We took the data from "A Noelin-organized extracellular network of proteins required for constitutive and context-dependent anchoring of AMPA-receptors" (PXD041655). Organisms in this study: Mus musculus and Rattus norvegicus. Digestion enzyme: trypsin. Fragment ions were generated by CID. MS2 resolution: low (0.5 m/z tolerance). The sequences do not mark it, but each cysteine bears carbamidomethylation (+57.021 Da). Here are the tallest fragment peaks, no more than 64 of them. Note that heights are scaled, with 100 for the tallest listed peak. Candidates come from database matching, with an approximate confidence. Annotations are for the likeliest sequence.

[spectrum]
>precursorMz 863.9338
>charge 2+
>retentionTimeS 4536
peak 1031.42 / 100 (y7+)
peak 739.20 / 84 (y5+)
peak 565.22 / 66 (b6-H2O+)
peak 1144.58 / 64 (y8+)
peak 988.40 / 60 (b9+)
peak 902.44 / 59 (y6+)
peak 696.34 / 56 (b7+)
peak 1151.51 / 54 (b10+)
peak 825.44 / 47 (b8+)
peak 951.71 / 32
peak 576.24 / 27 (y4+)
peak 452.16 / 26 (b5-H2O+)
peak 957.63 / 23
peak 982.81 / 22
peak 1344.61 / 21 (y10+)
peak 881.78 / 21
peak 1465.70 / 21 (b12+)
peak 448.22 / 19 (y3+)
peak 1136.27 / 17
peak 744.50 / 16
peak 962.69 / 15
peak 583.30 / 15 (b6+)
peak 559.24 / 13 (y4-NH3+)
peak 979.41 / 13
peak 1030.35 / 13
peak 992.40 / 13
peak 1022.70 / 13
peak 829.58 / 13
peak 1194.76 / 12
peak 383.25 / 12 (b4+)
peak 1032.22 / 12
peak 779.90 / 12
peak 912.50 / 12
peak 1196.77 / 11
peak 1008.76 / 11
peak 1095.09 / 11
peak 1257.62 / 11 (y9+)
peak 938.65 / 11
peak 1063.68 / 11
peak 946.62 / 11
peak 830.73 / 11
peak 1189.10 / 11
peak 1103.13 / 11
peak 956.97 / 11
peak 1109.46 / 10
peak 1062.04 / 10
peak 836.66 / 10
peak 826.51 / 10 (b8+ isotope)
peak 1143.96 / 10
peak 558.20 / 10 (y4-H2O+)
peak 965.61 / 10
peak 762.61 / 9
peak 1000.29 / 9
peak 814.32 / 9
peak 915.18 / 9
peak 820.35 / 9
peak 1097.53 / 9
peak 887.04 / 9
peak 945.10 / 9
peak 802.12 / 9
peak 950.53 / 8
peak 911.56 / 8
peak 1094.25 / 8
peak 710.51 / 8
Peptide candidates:
- [Formyl]-GALLSLIEYYQWDK: high, 90%
Modifications: formylation on the N-terminus
Precursor error: -4.8 ppm
Share of listed intensity explained: 59%
Bond coverage: 9 of 13
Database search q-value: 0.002
Observed mass: 1725.853 Da
Order not fixed by the main ion series: G1-L4, D13-K14